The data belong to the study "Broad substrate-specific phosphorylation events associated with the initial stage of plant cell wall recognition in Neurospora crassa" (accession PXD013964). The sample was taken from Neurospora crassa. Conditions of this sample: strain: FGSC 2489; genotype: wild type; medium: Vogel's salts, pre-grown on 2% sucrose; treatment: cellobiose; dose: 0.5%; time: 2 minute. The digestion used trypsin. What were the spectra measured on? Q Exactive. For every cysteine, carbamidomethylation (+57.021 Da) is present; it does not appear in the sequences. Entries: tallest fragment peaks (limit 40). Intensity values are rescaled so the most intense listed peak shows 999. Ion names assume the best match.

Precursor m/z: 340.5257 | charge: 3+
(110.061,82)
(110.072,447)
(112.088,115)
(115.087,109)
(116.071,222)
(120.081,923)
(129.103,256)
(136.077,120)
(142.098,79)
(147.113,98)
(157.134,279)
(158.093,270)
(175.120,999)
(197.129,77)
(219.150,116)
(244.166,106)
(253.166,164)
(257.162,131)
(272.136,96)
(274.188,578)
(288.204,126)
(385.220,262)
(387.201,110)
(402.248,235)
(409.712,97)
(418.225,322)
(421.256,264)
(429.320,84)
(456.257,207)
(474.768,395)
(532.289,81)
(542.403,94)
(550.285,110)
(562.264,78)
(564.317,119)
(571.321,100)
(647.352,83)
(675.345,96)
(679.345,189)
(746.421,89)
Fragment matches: 175.120 -> y1, 274.188 -> y2, 421.256 -> y3, 564.317 -> y4, 679.345 -> y5, 418.225 -> y6(2+), 474.768 -> y7(2+), 456.257 -> b4, 158.093 -> y1-NH3, 257.162 -> y2-NH3, 409.712 -> y6-NH3(2+), 157.134 -> a2, 272.136 -> internal RD, 385.220 -> internal LRD, 562.264 -> internal RDE(me)F, 112.088 -> imm(R-NH3), 120.081 -> imm(F)
Putative peptide: ALRDE(me)FVR, probability 85%
Formula: C45H74N14O13
Precursor mass error: -0.7 ppm
Explained intensity: 63%
Cleavages seen: 7 of 7
Source protein: Succinate--CoA ligase [ADP-forming] subunit alpha, mitochondrial (tca-8, Q9P727)
Residues: 322-329
Protein's organism: Neurospora crassa